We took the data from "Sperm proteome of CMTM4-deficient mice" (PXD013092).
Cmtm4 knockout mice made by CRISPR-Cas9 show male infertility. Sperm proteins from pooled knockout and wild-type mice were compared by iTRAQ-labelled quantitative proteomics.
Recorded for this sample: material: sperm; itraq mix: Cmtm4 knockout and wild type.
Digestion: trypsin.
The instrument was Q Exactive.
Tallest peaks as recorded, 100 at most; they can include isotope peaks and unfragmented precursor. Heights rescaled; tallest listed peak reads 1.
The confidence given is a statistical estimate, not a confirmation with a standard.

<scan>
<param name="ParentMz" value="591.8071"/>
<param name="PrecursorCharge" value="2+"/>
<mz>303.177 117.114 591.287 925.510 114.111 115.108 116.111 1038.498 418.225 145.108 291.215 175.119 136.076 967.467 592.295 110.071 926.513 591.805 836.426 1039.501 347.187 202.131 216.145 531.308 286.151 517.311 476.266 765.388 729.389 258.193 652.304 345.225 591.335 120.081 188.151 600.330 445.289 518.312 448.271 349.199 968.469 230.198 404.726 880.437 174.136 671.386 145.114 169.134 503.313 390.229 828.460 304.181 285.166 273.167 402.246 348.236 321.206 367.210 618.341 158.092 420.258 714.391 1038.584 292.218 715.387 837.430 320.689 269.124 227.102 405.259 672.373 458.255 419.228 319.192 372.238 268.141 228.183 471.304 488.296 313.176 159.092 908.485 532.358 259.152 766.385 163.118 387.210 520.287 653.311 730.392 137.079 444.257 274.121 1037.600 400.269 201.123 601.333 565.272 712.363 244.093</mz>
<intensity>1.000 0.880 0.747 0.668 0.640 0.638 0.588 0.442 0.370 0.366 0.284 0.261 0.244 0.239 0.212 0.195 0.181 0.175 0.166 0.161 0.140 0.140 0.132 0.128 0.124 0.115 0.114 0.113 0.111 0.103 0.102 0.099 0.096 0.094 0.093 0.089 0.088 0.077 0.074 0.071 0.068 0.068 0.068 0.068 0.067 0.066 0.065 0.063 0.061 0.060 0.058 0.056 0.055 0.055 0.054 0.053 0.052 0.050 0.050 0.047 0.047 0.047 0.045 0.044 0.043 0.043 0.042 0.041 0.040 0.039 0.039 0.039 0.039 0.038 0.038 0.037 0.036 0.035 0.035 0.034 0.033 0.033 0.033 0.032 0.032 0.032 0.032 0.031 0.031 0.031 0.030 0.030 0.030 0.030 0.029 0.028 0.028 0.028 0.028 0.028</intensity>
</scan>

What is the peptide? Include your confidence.
[+144.1021]-AMALSFDQR - 99%

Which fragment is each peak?
303.177 -> y2 | 117.114 -> reporter ion | 114.111 -> reporter ion | 115.108 -> reporter ion | 116.111 -> reporter ion | 418.225 -> b3 | 145.108 -> intact tag | 175.119 -> y1 | 967.467 -> y8 | 591.805 -> p^2 | 836.426 -> y7 | 347.187 -> b2 | 216.145 -> b1 | 531.308 -> b4 | 286.151 -> y2-NH3 | 765.388 -> y6 | 652.304 -> y5 | 120.081 -> immonium F | 188.151 -> a1 | 600.330 -> b5-H2O | 968.469 -> y8+i | 880.437 -> b7 | 503.313 -> a4 | 390.229 -> a3 | 304.181 -> y2+i | 285.166 -> y2-H2O | 618.341 -> b5 | 158.092 -> y1-NH3 | 837.430 -> y7+i | 419.228 -> internal ALSF | 319.192 -> a2 | 766.385 -> y6+i | 653.311 -> y5+i | 601.333 -> b5-H2O+i | 565.272 -> y4

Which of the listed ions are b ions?
b1, b2, b3, b4, b5 and b7.

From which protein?
Lipopolysaccharide-responsive and beige-like anchor protein (Lrba, Q9ESE1), residues 2819 to 2827.

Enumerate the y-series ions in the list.
y1, y2, y4, y5, y6, y7 and y8.